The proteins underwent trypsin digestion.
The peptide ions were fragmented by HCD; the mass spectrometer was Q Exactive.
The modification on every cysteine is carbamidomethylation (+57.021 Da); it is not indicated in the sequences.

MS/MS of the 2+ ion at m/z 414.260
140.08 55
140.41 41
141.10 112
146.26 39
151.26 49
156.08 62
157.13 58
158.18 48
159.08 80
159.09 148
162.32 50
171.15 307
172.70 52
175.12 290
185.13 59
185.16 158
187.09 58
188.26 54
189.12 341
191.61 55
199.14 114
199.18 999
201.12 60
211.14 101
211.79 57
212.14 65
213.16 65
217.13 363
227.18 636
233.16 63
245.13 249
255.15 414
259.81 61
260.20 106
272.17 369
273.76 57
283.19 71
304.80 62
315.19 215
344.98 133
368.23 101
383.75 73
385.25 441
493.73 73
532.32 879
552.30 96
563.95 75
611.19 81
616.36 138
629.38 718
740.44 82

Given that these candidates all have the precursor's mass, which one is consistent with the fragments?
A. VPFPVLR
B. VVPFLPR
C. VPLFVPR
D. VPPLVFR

The answer is VVPFLPR, option B.

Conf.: 0.98
Assigned peaks:
175.12: y1
272.17: y2
385.25: y3
532.32: y4
629.38: y5
315.19: y5^2+
199.14: b2
255.15: y2-NH3
368.23: y3-NH3
171.15: a2
211.14: internal LP
217.13: internal PF-CO
245.13: internal PF